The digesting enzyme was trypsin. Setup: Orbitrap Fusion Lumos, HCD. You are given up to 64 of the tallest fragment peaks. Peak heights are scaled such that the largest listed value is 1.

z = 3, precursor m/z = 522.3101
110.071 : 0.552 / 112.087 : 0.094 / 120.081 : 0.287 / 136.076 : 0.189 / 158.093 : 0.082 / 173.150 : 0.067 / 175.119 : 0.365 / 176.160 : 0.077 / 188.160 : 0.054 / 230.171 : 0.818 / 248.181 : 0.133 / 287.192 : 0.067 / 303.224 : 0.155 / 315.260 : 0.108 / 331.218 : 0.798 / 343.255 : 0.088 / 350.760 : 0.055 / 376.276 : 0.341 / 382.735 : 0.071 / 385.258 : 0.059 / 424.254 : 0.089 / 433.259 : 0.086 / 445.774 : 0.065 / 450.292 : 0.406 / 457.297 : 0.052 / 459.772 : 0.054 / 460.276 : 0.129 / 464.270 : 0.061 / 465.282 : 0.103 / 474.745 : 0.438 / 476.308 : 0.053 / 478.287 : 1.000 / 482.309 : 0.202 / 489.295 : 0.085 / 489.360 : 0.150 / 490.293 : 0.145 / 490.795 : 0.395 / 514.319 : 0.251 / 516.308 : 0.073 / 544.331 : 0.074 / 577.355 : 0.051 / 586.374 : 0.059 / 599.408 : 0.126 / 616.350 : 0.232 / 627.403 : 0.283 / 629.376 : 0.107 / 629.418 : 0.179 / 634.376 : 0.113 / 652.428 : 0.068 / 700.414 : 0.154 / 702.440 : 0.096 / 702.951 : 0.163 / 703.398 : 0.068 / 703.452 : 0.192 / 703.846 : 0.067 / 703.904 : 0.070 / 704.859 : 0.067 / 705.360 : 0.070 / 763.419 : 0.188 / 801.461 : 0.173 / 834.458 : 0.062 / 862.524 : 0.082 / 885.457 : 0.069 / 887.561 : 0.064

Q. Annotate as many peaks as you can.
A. 110.071 = immonium H; 112.087 = immonium R-NH3; 120.081 = immonium F; 158.093 = y1-NH3; 175.119 = y1; 230.171 = cleaved tag; 382.735 = b5 2+; 385.258 = y3; 424.254 = b6-H2O 2+; 433.259 = b6 2+; 457.297 = b2; 459.772 = b7-H2O 2+; 465.282 = y4-NH3; 482.309 = y4; 514.319 = b3; 516.308 = precursor-H2O 3+; 599.408 = a4; 627.403 = b4; 629.376 = y5; 700.414 = y6; 801.461 = y7

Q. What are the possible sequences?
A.
- (+229.16)-NLGLHTAFPPIR: 98%

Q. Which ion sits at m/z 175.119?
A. m/z 175.119 is labelled y1, which refers to the last residue (R), charge 1+.

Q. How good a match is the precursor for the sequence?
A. m/z calculated: 522.3102. Resulting error: -0.2 ppm.